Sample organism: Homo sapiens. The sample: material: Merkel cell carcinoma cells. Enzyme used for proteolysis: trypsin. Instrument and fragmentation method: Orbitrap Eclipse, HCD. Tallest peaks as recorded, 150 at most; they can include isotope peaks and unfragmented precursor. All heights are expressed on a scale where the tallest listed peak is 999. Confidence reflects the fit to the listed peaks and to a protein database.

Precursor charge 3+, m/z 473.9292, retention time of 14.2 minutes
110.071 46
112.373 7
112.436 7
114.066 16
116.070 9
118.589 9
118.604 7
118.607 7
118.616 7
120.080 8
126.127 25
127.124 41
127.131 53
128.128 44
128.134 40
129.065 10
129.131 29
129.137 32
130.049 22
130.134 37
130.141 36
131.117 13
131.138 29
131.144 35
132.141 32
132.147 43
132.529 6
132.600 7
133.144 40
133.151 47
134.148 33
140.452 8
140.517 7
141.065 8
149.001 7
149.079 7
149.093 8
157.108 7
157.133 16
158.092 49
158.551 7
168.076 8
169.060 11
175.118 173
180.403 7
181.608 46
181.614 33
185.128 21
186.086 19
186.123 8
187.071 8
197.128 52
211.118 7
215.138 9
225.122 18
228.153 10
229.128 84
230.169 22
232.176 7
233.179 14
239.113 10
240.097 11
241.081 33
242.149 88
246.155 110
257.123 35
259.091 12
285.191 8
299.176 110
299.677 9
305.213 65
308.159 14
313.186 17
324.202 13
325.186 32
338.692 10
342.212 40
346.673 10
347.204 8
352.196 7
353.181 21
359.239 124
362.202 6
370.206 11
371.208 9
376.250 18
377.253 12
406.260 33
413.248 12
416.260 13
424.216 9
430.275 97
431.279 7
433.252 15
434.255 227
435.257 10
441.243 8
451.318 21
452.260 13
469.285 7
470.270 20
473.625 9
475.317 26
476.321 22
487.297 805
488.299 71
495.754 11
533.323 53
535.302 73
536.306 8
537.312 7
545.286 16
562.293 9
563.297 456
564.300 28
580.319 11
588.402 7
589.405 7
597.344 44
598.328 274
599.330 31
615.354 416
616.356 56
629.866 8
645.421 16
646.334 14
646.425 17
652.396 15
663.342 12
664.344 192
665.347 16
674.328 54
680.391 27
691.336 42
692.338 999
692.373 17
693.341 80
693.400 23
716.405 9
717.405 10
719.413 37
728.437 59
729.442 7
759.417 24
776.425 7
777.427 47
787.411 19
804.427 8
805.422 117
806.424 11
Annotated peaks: 175.12 = y1, 246.16 = y2, 359.24 = y3, 430.28 = y4, 487.30 = y5, 615.35 = y6, 728.44 = y7, 434.26 = b1, 563.30 = b2, 692.34 = b3, 805.42 = b4, 157.11 = y1-H2O, 158.09 = y1-NH3, 229.13 = y2-NH3, 342.21 = y3-NH3, 413.25 = y4-NH3, 470.27 = y5-NH3, 598.33 = y6-NH3, 545.29 = b2-H2O, 674.33 = b3-H2O, 787.41 = b4-H2O, 406.26 = a1, 535.30 = a2, 664.34 = a3, 777.43 = a4, 129.07 = internal GA, 157.13 = internal AL-CO, 185.13 = internal AL, 186.09 = internal QG, 241.08 = internal EE-H2O, 242.15 = internal LQ, 257.12 = internal QGA, 259.09 = internal EE, 313.19 = internal GALA, 370.21 = internal LQGA, 305.21 = tag ion, 126.13 = tag reporter, 127.12 = tag reporter, 127.13 = tag reporter, 128.13 = tag reporter, 128.13 = tag reporter, 129.13 = tag reporter, 129.14 = tag reporter, 130.13 = tag reporter, 130.14 = tag reporter, 131.14 = tag reporter, 131.14 = tag reporter, 132.14 = tag reporter, 132.15 = tag reporter, 133.14 = tag reporter, 133.15 = tag reporter, 134.15 = tag reporter, 431.28 = y4 iso1, 435.26 = b1 iso1, 488.30 = y5 iso1, 536.31 = a2 iso1, 564.30 = b2 iso1, 599.33 = y6-NH3 iso1, 616.36 = y6 iso1, 665.35 = a3 iso1, 693.34 = b3 iso1, 729.44 = y7 iso1, 806.42 = b4 iso1
Peptide call: (+304.21)-EEELQGALAR (0.99)
Modified residues: a TMTpro tag on the N-terminus | Share of listed intensity explained: 81% | Source protein: Myosin-10 (MYH10, P35580) | Order not shown by the fragments: none